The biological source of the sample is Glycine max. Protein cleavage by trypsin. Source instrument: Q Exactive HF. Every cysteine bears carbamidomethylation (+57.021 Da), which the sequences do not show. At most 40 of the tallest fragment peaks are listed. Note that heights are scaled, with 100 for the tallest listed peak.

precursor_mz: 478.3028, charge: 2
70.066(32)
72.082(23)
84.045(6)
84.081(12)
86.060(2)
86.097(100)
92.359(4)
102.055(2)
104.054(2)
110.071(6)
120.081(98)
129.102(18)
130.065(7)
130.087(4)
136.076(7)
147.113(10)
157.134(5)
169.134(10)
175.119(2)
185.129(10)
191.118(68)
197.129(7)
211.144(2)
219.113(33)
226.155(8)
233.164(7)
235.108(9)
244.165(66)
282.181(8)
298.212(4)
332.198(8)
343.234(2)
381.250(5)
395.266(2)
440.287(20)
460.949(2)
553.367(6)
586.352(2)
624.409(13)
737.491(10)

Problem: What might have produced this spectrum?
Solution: AFLALPVPK
Assignment confidence: high
Next best: none in contention

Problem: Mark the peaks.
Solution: 86.097 is imm(L/I), 120.081 is imm(F), 191.118 is a(2), 244.165 is y(2), 219.113 is b(2), 70.066 is imm(P), 72.082 is imm(V), 440.287 is y(4), 129.102 is y(1)-H2O, 624.409 is y(6), 84.081 is imm(K-NH3), 147.113 is y(1), 737.491 is y(7), 169.134 is internal PV-CO, 185.129 is internal LA, 332.198 is b(3), 226.155 is y(2)-H2O, 282.181 is internal ALP, 197.129 is internal PV, 553.367 is y(5), 381.250 is internal ALPV, 157.134 is internal LA-CO, 298.212 is internal LAL, 130.087 is y(1)-NH3, 395.266 is internal LALP, 211.144 is internal LP, 343.234 is y(3)

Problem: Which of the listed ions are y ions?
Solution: y1, y2, y3, y4, y5, y6 and y7.

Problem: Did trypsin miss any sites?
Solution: Zero.

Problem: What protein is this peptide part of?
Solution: Small ribosomal subunit protein uS17c (GLYMA_13G357200, A0A0R0GYV0), residues 147 to 155 (other genes whose proteins hold it: 1).